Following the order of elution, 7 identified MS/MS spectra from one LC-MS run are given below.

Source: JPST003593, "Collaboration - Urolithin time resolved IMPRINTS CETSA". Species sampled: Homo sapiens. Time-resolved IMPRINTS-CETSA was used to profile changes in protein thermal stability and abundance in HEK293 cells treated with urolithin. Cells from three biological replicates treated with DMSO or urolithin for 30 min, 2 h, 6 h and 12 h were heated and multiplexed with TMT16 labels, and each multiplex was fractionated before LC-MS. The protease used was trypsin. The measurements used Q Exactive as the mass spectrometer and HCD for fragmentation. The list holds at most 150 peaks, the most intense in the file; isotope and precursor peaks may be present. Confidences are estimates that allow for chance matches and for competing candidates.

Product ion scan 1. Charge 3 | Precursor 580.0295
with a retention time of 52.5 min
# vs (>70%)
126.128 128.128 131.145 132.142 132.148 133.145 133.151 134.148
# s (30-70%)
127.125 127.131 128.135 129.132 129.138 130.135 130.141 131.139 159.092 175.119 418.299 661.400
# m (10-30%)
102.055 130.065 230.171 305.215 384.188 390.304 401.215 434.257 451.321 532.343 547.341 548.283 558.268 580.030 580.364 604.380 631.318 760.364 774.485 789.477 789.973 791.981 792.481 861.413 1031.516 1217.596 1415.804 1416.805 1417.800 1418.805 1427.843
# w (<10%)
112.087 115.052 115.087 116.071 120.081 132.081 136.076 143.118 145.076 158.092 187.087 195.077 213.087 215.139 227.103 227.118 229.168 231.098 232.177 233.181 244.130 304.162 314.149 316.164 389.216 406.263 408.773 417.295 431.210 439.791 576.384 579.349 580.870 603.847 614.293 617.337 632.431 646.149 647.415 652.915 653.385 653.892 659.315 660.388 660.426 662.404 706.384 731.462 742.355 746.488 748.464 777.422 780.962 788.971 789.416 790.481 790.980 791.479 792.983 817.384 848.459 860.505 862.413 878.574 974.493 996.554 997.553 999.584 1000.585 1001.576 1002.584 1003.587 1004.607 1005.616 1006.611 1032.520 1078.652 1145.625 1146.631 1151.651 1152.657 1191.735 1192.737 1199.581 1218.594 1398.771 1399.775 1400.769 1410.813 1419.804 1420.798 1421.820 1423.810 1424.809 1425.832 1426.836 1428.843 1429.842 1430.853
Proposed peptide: [TMTpro]-EILAELTGRK[TMTpro]
Certainty: probable, 90%
Peak assignments:
| m/z | ion |
|---|---|
| 102.055 | imm E |
| 112.087 | imm R-NH3 |
| 126.128 | reporter |
| 127.125 | reporter |
| 127.131 | reporter |
| 128.128 | reporter |
| 128.135 | reporter |
| 129.132 | reporter |
| 129.138 | reporter |
| 130.135 | reporter |
| 130.141 | reporter |
| 131.139 | reporter |
| 131.145 | reporter |
| 132.142 | reporter |
| 132.148 | reporter |
| 133.145 | reporter |
| 133.151 | reporter |
| 134.148 | reporter |
| 305.215 | tag ion |
| 406.263 | a1 |
| 434.257 | b1 |
| 439.791 | y5 2+ |
| 451.321 | y1 |
| 547.341 | b2 |
| 580.030 | precursor 3+ |
| 580.364 | precursor 3+ isotope |
| 632.431 | a3 |
| 647.415 | y3-NH3 |
| 652.915 | y9 2+ |
| 660.426 | b3 |
| 731.462 | b4 |
| 748.464 | y4-NH3 |
| 860.505 | b5 |
| 878.574 | y5 |
| 1078.652 | y7 |
| 1191.735 | y8 |
| 1192.737 | y8 isotope |

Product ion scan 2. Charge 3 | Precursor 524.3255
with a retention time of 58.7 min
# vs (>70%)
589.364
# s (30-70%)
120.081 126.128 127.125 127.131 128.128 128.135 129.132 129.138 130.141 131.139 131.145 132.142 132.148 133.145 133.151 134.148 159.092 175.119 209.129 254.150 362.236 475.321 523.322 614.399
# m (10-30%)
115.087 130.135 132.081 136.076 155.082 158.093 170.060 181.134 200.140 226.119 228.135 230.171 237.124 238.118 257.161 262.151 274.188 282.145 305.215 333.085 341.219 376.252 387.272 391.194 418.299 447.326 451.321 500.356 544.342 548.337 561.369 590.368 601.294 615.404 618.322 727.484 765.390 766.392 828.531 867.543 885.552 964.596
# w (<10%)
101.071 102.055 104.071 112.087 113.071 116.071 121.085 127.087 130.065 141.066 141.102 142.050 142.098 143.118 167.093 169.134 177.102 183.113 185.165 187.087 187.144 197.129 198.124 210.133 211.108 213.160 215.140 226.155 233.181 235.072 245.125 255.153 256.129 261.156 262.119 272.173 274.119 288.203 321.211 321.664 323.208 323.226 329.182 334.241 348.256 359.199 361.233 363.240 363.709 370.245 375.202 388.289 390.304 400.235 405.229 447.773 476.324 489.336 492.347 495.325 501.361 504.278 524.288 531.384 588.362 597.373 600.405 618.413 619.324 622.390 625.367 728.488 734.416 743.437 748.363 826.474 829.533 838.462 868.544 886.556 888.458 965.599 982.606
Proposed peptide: [TMTpro]-GLNPGTLNILVR
Certainty: confident, 99%
Peak assignments:
| m/z | ion |
|---|---|
| 112.087 | imm R-NH3 |
| 126.128 | reporter |
| 127.125 | reporter |
| 127.131 | reporter |
| 128.128 | reporter |
| 128.135 | reporter |
| 129.132 | reporter |
| 129.138 | reporter |
| 130.135 | reporter |
| 130.141 | reporter |
| 131.139 | reporter |
| 131.145 | reporter |
| 132.142 | reporter |
| 132.148 | reporter |
| 133.145 | reporter |
| 133.151 | reporter |
| 134.148 | reporter |
| 158.093 | y1-NH3 |
| 175.119 | y1 |
| 238.118 | int. PGT-H2O |
| 256.129 | int. PGT |
| 257.161 | y2-NH3 |
| 274.188 | y2 |
| 305.215 | tag ion |
| 329.182 | int. TLN |
| 334.241 | a1 |
| 341.219 | int. LNI |
| 362.236 | b1 |
| 363.240 | b1 isotope |
| 370.245 | y3-NH3 |
| 387.272 | y3 |
| 447.326 | a2 |
| 475.321 | b2 |
| 476.324 | b2 isotope |
| 500.356 | y4 |
| 501.361 | y4 isotope |
| 561.369 | a3 |
| 589.364 | b3 |
| 590.368 | b3 isotope |
| 597.373 | y5-NH3 |
| 614.399 | y5 |
| 615.404 | y5 isotope |
| 727.484 | y6 |
| 728.488 | y6 isotope |
| 743.437 | b5 |
| 826.474 | b6-H2O |
| 828.531 | y7 |
| 829.533 | y7 isotope |
| 867.543 | y8-H2O |
| 868.544 | y8-H2O isotope |
| 885.552 | y8 |
| 886.556 | y8 isotope |
| 964.596 | y9-H2O |
| 965.599 | y9-H2O isotope |
| 982.606 | y9 |

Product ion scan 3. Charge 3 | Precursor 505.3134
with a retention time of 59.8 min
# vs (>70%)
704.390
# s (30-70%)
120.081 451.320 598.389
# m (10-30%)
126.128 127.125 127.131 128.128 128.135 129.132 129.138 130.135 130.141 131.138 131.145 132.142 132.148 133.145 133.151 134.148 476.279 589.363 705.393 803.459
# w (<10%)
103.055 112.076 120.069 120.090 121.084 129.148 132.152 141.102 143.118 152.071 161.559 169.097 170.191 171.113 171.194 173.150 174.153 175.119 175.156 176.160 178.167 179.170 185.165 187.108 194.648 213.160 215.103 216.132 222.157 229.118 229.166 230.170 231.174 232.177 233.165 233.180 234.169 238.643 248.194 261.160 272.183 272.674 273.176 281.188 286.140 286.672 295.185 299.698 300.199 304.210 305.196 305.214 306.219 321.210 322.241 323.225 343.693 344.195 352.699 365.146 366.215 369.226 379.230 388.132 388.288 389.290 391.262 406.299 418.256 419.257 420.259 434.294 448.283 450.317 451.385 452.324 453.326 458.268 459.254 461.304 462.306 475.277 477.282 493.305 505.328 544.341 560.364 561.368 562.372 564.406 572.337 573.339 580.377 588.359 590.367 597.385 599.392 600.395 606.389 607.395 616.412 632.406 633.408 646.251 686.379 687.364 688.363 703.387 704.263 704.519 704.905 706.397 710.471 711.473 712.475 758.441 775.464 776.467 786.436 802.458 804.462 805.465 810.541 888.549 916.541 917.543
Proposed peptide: [TMTpro]-NGLDVLFK[TMTpro]
Certainty: confident, 99%
Peak assignments:
| m/z | ion |
|---|---|
| 120.081 | imm F |
| 121.084 | imm F isotope |
| 126.128 | reporter |
| 127.125 | reporter |
| 127.131 | reporter |
| 128.128 | reporter |
| 128.135 | reporter |
| 129.132 | reporter |
| 129.138 | reporter |
| 130.135 | reporter |
| 130.141 | reporter |
| 131.138 | reporter |
| 131.145 | reporter |
| 132.142 | reporter |
| 132.148 | reporter |
| 132.152 | reporter |
| 133.145 | reporter |
| 133.151 | reporter |
| 134.148 | reporter |
| 143.118 | int. GL-CO |
| 171.113 | int. GL |
| 185.165 | int. VL-CO |
| 187.108 | int. DV-CO |
| 213.160 | int. VL |
| 215.103 | int. DV |
| 229.118 | int. LD |
| 233.165 | int. LF-CO |
| 234.169 | int. LF-CO isotope |
| 261.160 | int. LF |
| 286.140 | int. GLD |
| 299.698 | y2 2+ |
| 300.199 | y2 2+ isotope |
| 305.214 | tag ion |
| 306.219 | tag ion isotope |
| 391.262 | a1 |
| 419.257 | b1 |
| 420.259 | b1 isotope |
| 434.294 | y1-NH3 |
| 448.283 | a2 |
| 451.320 | y1 |
| 452.324 | y1 isotope |
| 453.326 | y1 2nd isotope |
| 458.268 | b2-H2O |
| 459.254 | b2-NH3 |
| 476.279 | b2 |
| 477.282 | b2 isotope |
| 561.368 | a3 |
| 562.372 | a3 isotope |
| 572.337 | b3-NH3 |
| 573.339 | b3-NH3 isotope |
| 580.377 | y2-H2O |
| 589.363 | b3 |
| 590.367 | b3 isotope |
| 598.389 | y2 |
| 599.392 | y2 isotope |
| 600.395 | y2 2nd isotope |
| 686.379 | b4-H2O |
| 687.364 | b4-NH3 |
| 688.363 | b4-NH3 isotope |
| 704.390 | b4 |
| 705.393 | b4 isotope |
| 706.397 | b4 2nd isotope |
| 711.473 | y3 |
| 712.475 | y3 isotope |
| 775.464 | a5 |
| 776.467 | a5 isotope |
| 786.436 | b5-NH3 |
| 803.459 | b5 |
| 804.462 | b5 isotope |
| 805.465 | b5 2nd isotope |
| 810.541 | y4 |
| 888.549 | a6 |
| 916.541 | b6 |
| 917.543 | b6 isotope |

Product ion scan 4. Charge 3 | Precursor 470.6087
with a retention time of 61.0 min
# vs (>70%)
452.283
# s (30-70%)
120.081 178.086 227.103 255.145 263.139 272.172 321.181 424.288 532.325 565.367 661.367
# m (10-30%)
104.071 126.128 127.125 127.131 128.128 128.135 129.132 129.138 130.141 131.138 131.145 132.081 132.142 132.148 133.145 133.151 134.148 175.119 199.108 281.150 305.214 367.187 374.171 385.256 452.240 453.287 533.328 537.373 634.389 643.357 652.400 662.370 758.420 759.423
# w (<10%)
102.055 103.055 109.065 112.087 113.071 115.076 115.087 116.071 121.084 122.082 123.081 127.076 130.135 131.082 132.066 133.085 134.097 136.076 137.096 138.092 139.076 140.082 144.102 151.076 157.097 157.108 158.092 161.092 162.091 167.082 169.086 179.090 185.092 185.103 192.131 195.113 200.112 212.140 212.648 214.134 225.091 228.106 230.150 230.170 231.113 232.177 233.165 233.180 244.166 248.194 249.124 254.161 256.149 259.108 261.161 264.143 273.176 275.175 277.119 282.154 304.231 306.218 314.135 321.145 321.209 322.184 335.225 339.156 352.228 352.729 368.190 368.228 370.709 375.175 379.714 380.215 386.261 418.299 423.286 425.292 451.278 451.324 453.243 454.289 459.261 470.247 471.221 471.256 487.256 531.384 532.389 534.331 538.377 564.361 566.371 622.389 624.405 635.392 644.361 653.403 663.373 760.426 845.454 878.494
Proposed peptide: [TMTpro]-FLSPEFIPR
Certainty: confident, 99%
Peak assignments:
| m/z | ion |
|---|---|
| 102.055 | imm E |
| 112.087 | imm R-NH3 |
| 120.081 | imm F |
| 121.084 | imm F isotope |
| 126.128 | reporter |
| 127.125 | reporter |
| 127.131 | reporter |
| 128.128 | reporter |
| 128.135 | reporter |
| 129.132 | reporter |
| 129.138 | reporter |
| 130.135 | reporter |
| 130.141 | reporter |
| 131.138 | reporter |
| 131.145 | reporter |
| 132.142 | reporter |
| 132.148 | reporter |
| 133.145 | reporter |
| 133.151 | reporter |
| 134.148 | reporter |
| 157.097 | int. SP-CO |
| 157.108 | y1-H2O |
| 158.092 | y1-NH3 |
| 167.082 | int. SP-H2O |
| 175.119 | y1 |
| 185.092 | int. SP |
| 199.108 | int. PE-CO |
| 200.112 | int. PE-CO isotope |
| 227.103 | int. PE |
| 228.106 | int. PE isotope |
| 233.165 | int. FI-CO |
| 249.124 | int. EF-CO |
| 254.161 | y2-H2O |
| 255.145 | y2-NH3 |
| 256.149 | y2-NH3 isotope |
| 259.108 | int. EF-H2O |
| 261.161 | int. FI |
| 272.172 | y2 |
| 273.176 | y2 isotope |
| 277.119 | int. EF |
| 305.214 | tag ion |
| 306.218 | tag ion isotope |
| 314.135 | int. SPE |
| 368.228 | y3-NH3 |
| 370.709 | y6-H2O 2+ |
| 374.171 | int. PEF |
| 375.175 | int. PEF isotope |
| 379.714 | y6 2+ |
| 380.215 | y6 2+ isotope |
| 385.256 | y3 |
| 386.261 | y3 isotope |
| 424.288 | a1 |
| 425.292 | a1 isotope |
| 452.283 | b1 |
| 453.287 | b1 isotope |
| 454.289 | b1 2nd isotope |
| 487.256 | int. PEFI |
| 532.325 | y4 |
| 533.328 | y4 isotope |
| 534.331 | y4 2nd isotope |
| 537.373 | a2 |
| 538.377 | a2 isotope |
| 565.367 | b2 |
| 566.371 | b2 isotope |
| 624.405 | a3 |
| 634.389 | b3-H2O |
| 635.392 | b3-H2O isotope |
| 643.357 | y5-H2O |
| 644.361 | y5-H2O isotope |
| 652.400 | b3 |
| 653.403 | b3 isotope |
| 661.367 | y5 |
| 662.370 | y5 isotope |
| 663.373 | y5 2nd isotope |
| 758.420 | y6 |
| 759.423 | y6 isotope |
| 760.426 | y6 2nd isotope |
| 845.454 | y7 |
| 878.494 | b5 |

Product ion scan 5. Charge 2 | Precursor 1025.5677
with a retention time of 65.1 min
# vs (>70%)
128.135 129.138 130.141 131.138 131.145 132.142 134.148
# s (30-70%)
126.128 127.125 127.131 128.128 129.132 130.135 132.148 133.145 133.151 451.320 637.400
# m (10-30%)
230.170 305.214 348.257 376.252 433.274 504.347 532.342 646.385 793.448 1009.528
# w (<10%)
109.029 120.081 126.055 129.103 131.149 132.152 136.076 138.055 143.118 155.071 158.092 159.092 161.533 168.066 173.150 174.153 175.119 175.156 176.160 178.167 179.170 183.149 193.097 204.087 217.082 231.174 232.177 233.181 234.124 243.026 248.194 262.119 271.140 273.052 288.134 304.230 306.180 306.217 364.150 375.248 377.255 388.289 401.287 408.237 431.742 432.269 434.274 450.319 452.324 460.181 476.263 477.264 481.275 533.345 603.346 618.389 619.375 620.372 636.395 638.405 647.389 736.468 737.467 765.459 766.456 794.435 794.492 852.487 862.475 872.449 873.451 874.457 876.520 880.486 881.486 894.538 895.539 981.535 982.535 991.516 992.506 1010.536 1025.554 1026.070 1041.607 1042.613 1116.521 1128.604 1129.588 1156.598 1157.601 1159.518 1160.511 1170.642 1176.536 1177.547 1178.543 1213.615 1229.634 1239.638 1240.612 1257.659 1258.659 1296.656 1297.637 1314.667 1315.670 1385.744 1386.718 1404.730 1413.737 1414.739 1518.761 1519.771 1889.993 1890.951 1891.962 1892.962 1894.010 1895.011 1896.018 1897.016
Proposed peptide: [TMTpro]-AGVNFSEFTGVWK[TMTpro]
Certainty: confident, 99%
Peak assignments:
| m/z | ion |
|---|---|
| 120.081 | imm F |
| 126.128 | reporter |
| 127.125 | reporter |
| 127.131 | reporter |
| 128.128 | reporter |
| 128.135 | reporter |
| 129.132 | reporter |
| 129.138 | reporter |
| 130.135 | reporter |
| 130.141 | reporter |
| 131.138 | reporter |
| 131.145 | reporter |
| 131.149 | reporter |
| 132.142 | reporter |
| 132.148 | reporter |
| 132.152 | reporter |
| 133.145 | reporter |
| 133.151 | reporter |
| 134.148 | reporter |
| 159.092 | imm W |
| 217.082 | int. SE |
| 234.124 | int. NF-CO |
| 262.119 | int. NF |
| 271.140 | int. GVN |
| 305.214 | tag ion |
| 306.217 | tag ion isotope |
| 348.257 | a1 |
| 364.150 | int. FSE |
| 376.252 | b1 |
| 377.255 | b1 isotope |
| 433.274 | b2 |
| 434.274 | b2 isotope |
| 451.320 | y1 |
| 452.324 | y1 isotope |
| 504.347 | a3 |
| 532.342 | b3 |
| 533.345 | b3 isotope |
| 618.389 | a4 |
| 620.372 | y2-NH3 |
| 637.400 | y2 |
| 638.405 | y2 isotope |
| 646.385 | b4 |
| 647.389 | b4 isotope |
| 736.468 | y3 |
| 737.467 | y3 isotope |
| 765.459 | a5 |
| 793.448 | b5 |
| 852.487 | a6 |
| 862.475 | b6-H2O |
| 876.520 | y5-H2O |
| 880.486 | b6 |
| 881.486 | b6 isotope |
| 894.538 | y5 |
| 895.539 | y5 isotope |
| 981.535 | a7 |
| 982.535 | a7 isotope |
| 991.516 | b7-H2O |
| 992.506 | b7-NH3 |
| 1009.528 | b7 |
| 1010.536 | b7 isotope |
| 1041.607 | y6 |
| 1042.613 | y6 isotope |
| 1128.604 | a8 |
| 1156.598 | b8 |
| 1157.601 | b8 isotope |
| 1170.642 | y7 |
| 1239.638 | b9-H2O |
| 1240.612 | b9-NH3 |
| 1296.656 | b10-H2O |
| 1297.637 | b10-NH3 |
| 1314.667 | b10 |
| 1315.670 | b10 isotope |
| 1385.744 | a11 |
| 1413.737 | b11 |
| 1414.739 | b11 isotope |

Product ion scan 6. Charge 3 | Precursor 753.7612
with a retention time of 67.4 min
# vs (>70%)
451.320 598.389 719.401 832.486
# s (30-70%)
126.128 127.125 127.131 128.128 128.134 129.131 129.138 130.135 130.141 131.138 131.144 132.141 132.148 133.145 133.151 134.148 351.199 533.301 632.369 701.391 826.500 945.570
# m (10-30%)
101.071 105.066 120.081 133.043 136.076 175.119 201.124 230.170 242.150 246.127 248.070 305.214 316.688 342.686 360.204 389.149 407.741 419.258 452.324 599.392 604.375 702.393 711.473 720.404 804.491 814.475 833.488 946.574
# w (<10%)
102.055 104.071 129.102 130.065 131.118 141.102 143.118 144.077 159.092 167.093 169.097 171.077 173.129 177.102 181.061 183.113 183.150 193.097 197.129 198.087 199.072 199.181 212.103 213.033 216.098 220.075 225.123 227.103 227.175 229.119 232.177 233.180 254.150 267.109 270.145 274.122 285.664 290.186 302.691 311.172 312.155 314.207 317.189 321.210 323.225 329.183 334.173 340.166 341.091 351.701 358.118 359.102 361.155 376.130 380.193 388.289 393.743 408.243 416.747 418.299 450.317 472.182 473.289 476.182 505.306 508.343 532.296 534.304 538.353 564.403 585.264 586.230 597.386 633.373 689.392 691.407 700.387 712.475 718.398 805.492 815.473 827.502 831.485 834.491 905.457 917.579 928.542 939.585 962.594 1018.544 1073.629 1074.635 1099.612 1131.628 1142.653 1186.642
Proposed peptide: [TMTpro]-NNVSLLQSC[Carbamidomethyl]IDLFK[TMTpro]
Certainty: confident, 99%
Peak assignments:
| m/z | ion |
|---|---|
| 101.071 | imm Q |
| 120.081 | imm F |
| 126.128 | reporter |
| 127.125 | reporter |
| 127.131 | reporter |
| 128.128 | reporter |
| 128.134 | reporter |
| 129.131 | reporter |
| 129.138 | reporter |
| 130.135 | reporter |
| 130.141 | reporter |
| 131.138 | reporter |
| 131.144 | reporter |
| 132.141 | reporter |
| 132.148 | reporter |
| 133.043 | imm C(cam) |
| 133.145 | reporter |
| 133.151 | reporter |
| 134.148 | reporter |
| 173.129 | int. SL-CO |
| 183.113 | int. SL-H2O |
| 198.087 | int. QS-H2O |
| 199.181 | int. LL-CO |
| 201.124 | int. SL |
| 216.098 | int. QS |
| 220.075 | int. SC[Carbamidomethyl]-CO |
| 227.175 | int. LL |
| 229.119 | int. ID |
| 242.150 | int. LQ |
| 246.127 | int. C[Carbamidomethyl]I-CO |
| 248.070 | int. SC[Carbamidomethyl] |
| 274.122 | int. C[Carbamidomethyl]I |
| 305.214 | tag ion |
| 311.172 | int. LQS-H2O |
| 314.207 | int. SLL |
| 329.183 | int. LQS |
| 358.118 | int. QSC[Carbamidomethyl]-H2O |
| 361.155 | int. SC[Carbamidomethyl]I |
| 376.130 | int. QSC[Carbamidomethyl] |
| 389.149 | int. C[Carbamidomethyl]ID |
| 419.258 | b1 |
| 451.320 | y1 |
| 452.324 | y1 isotope |
| 476.182 | int. SC[Carbamidomethyl]ID |
| 505.306 | a2 |
| 533.301 | b2 |
| 534.304 | b2 isotope |
| 598.389 | y2 |
| 599.392 | y2 isotope |
| 604.375 | a3 |
| 632.369 | b3 |
| 633.373 | b3 isotope |
| 691.407 | a4 |
| 701.391 | b4-H2O |
| 702.393 | b4-H2O isotope |
| 711.473 | y3 |
| 712.475 | y3 isotope |
| 719.401 | b4 |
| 720.404 | b4 isotope |
| 804.491 | a5 |
| 805.492 | a5 isotope |
| 814.475 | b5-H2O |
| 815.473 | b5-H2O isotope |
| 826.500 | y4 |
| 827.502 | y4 isotope |
| 832.486 | b5 |
| 833.488 | b5 isotope |
| 834.491 | b5 2nd isotope |
| 917.579 | a6 |
| 928.542 | b6-NH3 |
| 939.585 | y5 |
| 945.570 | b6 |
| 946.574 | b6 isotope |
| 1073.629 | b7 |
| 1074.635 | b7 isotope |
| 1099.612 | y6 |
| 1142.653 | b8-H2O |
| 1186.642 | y7 |

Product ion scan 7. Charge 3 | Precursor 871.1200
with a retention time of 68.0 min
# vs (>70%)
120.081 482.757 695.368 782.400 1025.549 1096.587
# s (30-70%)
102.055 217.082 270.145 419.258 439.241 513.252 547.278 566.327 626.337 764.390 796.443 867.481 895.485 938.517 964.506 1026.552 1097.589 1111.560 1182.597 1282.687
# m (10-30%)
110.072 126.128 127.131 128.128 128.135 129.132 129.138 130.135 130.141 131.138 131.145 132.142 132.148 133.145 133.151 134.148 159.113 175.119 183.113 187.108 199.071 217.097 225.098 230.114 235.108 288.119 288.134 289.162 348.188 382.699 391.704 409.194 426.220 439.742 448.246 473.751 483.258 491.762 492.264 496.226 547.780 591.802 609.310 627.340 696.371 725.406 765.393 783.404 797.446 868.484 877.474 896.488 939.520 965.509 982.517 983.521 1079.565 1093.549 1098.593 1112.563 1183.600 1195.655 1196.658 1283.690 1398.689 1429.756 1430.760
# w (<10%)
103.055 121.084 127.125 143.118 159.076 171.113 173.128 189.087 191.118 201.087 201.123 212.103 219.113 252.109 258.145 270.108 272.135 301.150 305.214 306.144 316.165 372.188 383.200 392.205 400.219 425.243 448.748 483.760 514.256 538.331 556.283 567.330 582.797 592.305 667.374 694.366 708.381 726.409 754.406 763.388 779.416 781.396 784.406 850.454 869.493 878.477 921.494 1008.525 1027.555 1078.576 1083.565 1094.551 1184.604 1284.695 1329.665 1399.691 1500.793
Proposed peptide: [TMTpro]-NFESLSEAFSVASAAAVLSHNR
Certainty: confident, 99%
Peak assignments:
| m/z | ion |
|---|---|
| 102.055 | imm E |
| 110.072 | imm H |
| 120.081 | imm F |
| 121.084 | imm F isotope |
| 126.128 | reporter |
| 127.125 | reporter |
| 127.131 | reporter |
| 128.128 | reporter |
| 128.135 | reporter |
| 129.132 | reporter |
| 129.138 | reporter |
| 130.135 | reporter |
| 130.141 | reporter |
| 131.138 | reporter |
| 131.145 | reporter |
| 132.142 | reporter |
| 132.148 | reporter |
| 133.145 | reporter |
| 133.151 | reporter |
| 134.148 | reporter |
| 143.118 | int. VA-CO |
| 159.076 | int. AS |
| 159.113 | int. SV-CO |
| 171.113 | int. VA |
| 173.128 | int. SL-CO |
| 175.119 | y1 |
| 183.113 | int. SL-H2O |
| 187.108 | int. SV |
| 189.087 | int. ES-CO |
| 191.118 | int. AF-CO |
| 199.071 | int. ES-H2O |
| 201.087 | int. EA |
| 201.123 | int. SL |
| 212.103 | int. ASA-H2O |
| 217.082 | int. ES |
| 217.097 | int. FS-H2O |
| 219.113 | int. AF |
| 225.098 | int. SH |
| 230.114 | int. ASA |
| 235.108 | int. FS |
| 252.109 | int. HN |
| 258.145 | int. SVA |
| 270.108 | int. SEA-H2O |
| 272.135 | y2-NH3 |
| 288.119 | int. SEA |
| 288.134 | int. AFS-H2O |
| 289.162 | y2 |
| 301.150 | int. ASAA |
| 305.214 | tag ion |
| 306.144 | int. AFS |
| 409.194 | y3-NH3 |
| 419.258 | b1 |
| 425.243 | y8-H2O 2+ |
| 426.220 | y3 |
| 496.226 | y4-NH3 |
| 513.252 | y4 |
| 514.256 | y4 isotope |
| 538.331 | a2 |
| 566.327 | b2 |
| 567.330 | b2 isotope |
| 609.310 | y5-NH3 |
| 626.337 | y5 |
| 627.340 | y5 isotope |
| 667.374 | a3 |
| 695.368 | b3 |
| 696.371 | b3 isotope |
| 708.381 | y6-NH3 |
| 725.406 | y6 |
| 726.409 | y6 isotope |
| 754.406 | a4 |
| 764.390 | b4-H2O |
| 765.393 | b4-H2O isotope |
| 779.416 | y7-NH3 |
| 782.400 | b4 |
| 783.404 | b4 isotope |
| 784.406 | b4 2nd isotope |
| 796.443 | y7 |
| 797.446 | y7 isotope |
| 850.454 | y8-NH3 |
| 867.481 | y8 |
| 868.484 | y8 isotope |
| 869.493 | y8 2nd isotope |
| 877.474 | b5-H2O |
| 878.477 | b5-H2O isotope |
| 895.485 | b5 |
| 896.488 | b5 isotope |
| 921.494 | y9-NH3 |
| 938.517 | y9 |
| 939.520 | y9 isotope |
| 964.506 | b6-H2O |
| 965.509 | b6-H2O isotope |
| 982.517 | b6 |
| 983.521 | b6 isotope |
| 1008.525 | y10-NH3 |
| 1025.549 | y10 |
| 1026.552 | y10 isotope |
| 1027.555 | y10 2nd isotope |
| 1078.576 | y11-H2O |
| 1079.565 | y11-NH3 |
| 1083.565 | a7 |
| 1093.549 | b7-H2O |
| 1094.551 | b7-H2O isotope |
| 1096.587 | y11 |
| 1097.589 | y11 isotope |
| 1098.593 | y11 2nd isotope |
| 1111.560 | b7 |
| 1112.563 | b7 isotope |
| 1182.597 | b8 |
| 1183.600 | b8 isotope |
| 1184.604 | b8 2nd isotope |
| 1195.655 | y12 |
| 1196.658 | y12 isotope |
| 1282.687 | y13 |
| 1283.690 | y13 isotope |
| 1284.695 | y13 2nd isotope |
| 1329.665 | b9 |
| 1398.689 | b10-H2O |
| 1399.691 | b10-H2O isotope |
| 1429.756 | y14 |
| 1430.760 | y14 isotope |
| 1500.793 | y15 |